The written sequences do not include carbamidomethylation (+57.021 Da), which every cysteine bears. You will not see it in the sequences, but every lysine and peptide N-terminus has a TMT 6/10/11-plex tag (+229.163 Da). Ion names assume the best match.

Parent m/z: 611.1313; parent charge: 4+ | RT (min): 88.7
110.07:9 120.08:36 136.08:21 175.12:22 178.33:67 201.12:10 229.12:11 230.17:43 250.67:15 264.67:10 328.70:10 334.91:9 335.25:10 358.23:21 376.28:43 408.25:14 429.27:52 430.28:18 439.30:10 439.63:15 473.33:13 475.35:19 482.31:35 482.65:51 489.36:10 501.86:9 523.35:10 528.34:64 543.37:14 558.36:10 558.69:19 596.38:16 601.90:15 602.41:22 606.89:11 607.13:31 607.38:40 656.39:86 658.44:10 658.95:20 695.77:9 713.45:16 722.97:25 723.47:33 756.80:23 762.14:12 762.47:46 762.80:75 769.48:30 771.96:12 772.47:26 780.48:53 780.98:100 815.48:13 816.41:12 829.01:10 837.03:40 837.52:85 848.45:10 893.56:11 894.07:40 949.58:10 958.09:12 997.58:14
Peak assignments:
780.98  y9 2+ 13C
656.39  b4
528.34  b3
780.48  y9 2+
429.27  b2
482.65  y8 3+ 13C
230.17  cleaved tag
837.03  y10 2+
482.31  y8 3+
723.47  y8 2+ 13C
769.48  b5
722.97  y8 2+
175.12  y1
358.23  b1
558.69  y10 3+ 13C
439.63  y7 3+ 13C
601.90  y6 2+
771.96  y9-NH3 2+
893.56  y11 2+
439.30  y7 3+
558.36  y10 3+
335.25  y4 3+ 13C
658.44  y7 2+
334.91  y4 3+
501.86  y4 2+
Likeliest peptide: QAVQILDELAEKLKR
P(correct): 99%
PTMs: only the fixed ones
Elemental formula: C101[13C]12H196N25[15N]3O30
Precursor mass error: -1.0 ppm
Bond coverage: 11 of 14
From protein: Endophilin-A2 (SH3GL1, Q99961)
Location: 228-242
Species: Homo sapiens
Observed mass: 2440.496 Da

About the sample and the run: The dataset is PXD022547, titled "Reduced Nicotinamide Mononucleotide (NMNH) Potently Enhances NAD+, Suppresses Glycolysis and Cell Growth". The sample analysed here came from Homo sapiens. Sample conditions: material: cultured cells. Digestion protease: trypsin. Acquired on Orbitrap Fusion Lumos with HCD.